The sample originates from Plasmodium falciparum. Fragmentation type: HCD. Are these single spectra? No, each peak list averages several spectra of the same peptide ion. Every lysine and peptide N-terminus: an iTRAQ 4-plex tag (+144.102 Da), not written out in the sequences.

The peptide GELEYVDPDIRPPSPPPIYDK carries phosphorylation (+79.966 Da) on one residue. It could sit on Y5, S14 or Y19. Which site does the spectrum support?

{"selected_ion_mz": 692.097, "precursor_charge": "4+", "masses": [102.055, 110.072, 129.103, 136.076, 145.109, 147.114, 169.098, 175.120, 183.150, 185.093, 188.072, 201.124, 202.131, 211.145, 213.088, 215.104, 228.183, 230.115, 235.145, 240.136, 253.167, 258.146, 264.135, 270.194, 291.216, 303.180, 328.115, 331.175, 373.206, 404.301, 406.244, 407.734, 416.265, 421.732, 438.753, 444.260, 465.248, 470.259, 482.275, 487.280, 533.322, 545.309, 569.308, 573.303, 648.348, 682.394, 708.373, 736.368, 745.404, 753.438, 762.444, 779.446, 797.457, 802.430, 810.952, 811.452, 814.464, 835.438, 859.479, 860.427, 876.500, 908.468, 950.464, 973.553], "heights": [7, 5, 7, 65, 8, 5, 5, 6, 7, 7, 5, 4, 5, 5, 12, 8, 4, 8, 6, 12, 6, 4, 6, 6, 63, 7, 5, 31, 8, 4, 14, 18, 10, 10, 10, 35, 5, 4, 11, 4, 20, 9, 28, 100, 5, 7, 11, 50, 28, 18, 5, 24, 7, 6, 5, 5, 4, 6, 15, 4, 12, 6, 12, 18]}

Checked against y3 at 569.308, y5 at 779.446 and y7 at 973.553: S14 fits, no fit for Y19. The fragment evidence, b5 at 736.368, y12++ at 802.430 and b7 at 950.464, agrees with S14 but not with Y5. The modification is placed on S14, which gives GELEYVDPDIRPPS[+79.9663]PPPIYDK.

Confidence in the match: confident
Labelled peaks: y1 (291.22), y2 (406.24), y3 (569.31), y4 (682.39), y5 (779.45), y6 (876.50), y6++ (438.75), y7 (973.55), y7++ (487.28), y12++ (802.43), y14++ (908.47), b1 (202.13), b2 (331.18), b3 (444.26), b4 (573.30), b5 (736.37), b6 (835.44), b7 (950.46), y6-NH3 (859.48), y12-H3PO4++ (753.44), y13-H3PO4++ (810.95), a2 (303.18), a3 (416.27), a4 (545.31), a5 (708.37), int. PI-CO (183.15), int. DP-CO (185.09), int. PI (211.15), int. DP (213.09), int. VD (215.10), int. IR (270.19), int. DPD (328.12), int. PDIR (482.28), imm. E (102.06), imm. Y (136.08), cleaved tag (145.11), y13-H3PO4++ 13C (811.45)